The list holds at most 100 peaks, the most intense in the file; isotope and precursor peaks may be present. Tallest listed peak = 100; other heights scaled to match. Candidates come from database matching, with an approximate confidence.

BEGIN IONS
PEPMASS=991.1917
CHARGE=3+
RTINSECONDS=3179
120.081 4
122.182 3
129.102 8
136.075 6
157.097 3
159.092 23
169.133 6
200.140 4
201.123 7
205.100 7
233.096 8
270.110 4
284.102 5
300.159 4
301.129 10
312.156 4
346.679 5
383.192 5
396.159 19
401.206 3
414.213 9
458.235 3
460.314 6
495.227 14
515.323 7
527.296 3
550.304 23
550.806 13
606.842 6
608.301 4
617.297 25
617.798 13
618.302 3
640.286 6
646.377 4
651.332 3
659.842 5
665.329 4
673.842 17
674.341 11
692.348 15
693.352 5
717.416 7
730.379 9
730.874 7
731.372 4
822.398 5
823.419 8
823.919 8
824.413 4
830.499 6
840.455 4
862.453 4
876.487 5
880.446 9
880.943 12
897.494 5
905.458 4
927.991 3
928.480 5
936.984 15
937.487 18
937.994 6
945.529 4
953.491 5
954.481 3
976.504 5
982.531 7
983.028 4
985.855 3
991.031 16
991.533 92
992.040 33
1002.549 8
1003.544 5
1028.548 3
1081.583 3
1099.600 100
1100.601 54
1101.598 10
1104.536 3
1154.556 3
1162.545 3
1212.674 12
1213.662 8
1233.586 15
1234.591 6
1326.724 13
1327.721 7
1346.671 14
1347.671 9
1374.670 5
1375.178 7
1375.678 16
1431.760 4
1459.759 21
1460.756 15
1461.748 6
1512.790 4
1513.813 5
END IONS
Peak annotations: 120.081 (imm(F)), 129.102 (y1-H2O), 159.092 (imm(W)), 201.123 (SI internal), 270.110 (PGD internal), 300.159 (b3), 301.129 (WN internal), 383.192 (b4-H2O), 401.206 (b4), 414.213 (LWN internal), 460.314 (y4), 527.296 (LLWN internal), 550.304 (y11(2+)), 550.806 (y11(2+) M+1), 606.842 (y12(2+)), 608.301 (b12-H2O(2+)), 617.297 (b12(2+)), 617.798 (b12(2+) M+1), 618.302 (b12(2+) M+2), 646.377 (y6), 665.329 (b13-NH3(2+)), 673.842 (b13(2+)), 674.341 (b13(2+) M+1), 717.416 (y7), 730.379 (b14(2+)), 823.419 (b15(2+)), 823.919 (b15(2+) M+1), 830.499 (y8), 880.446 (b16(2+)), 880.943 (b16(2+) M+1), 905.458 (b8), 927.991 (b17-H2O(2+)), 928.480 (b17-NH3(2+)), 936.984 (b17(2+)), 937.487 (b17(2+) M+1), 937.994 (b17(2+) M+2), 945.529 (y9), 953.491 (y27(3+)), 976.504 (b18-H2O(2+)), 1002.549 (y10), 1003.544 (y10 M+1), 1081.583 (y11-H2O), 1099.600 (y11), 1100.601 (y11 M+1), 1101.598 (y11 M+2), 1104.536 (b11), 1212.674 (y12), 1233.586 (b12), 1234.591 (b12 M+1), 1326.724 (y13), 1327.721 (y13 M+1), 1346.671 (b13), 1347.671 (b13 M+1), 1431.760 (a14), 1459.759 (b14), 1460.756 (b14 M+1), 1461.748 (b14 M+2), 1512.790 (y14)
Proposed peptide: LADTFNSRAGAELLWNLPGDLAADSILK, 0.99
Modified residues: none | Formula: C133H211N35O42 | Calculated mass: 2970.5451 Da | Explained intensity: 63% | Cleavages seen: 17 of 27 | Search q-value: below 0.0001 | Protein's organism: Akkermansia muciniphila | Stretches of unproven order: A2-D3, F5-R8, A9-A11, A23-D24, S25-K28
Looks chimeric with: TMYVIPFCMGPLDSPLAK (2+, m/z 992.00): 233.096 (b2), 396.159 (b3), 495.227 (b4), 1028.548 (y10), 1375.678 (y13)

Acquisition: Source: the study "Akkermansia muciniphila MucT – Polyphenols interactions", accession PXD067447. The sample was obtained from Akkermansia muciniphila ATCC BAA-835. Digestion enzyme: trypsin. The mass spectrometer used was Orbitrap Exploris 480, with HCD as the fragmentation method.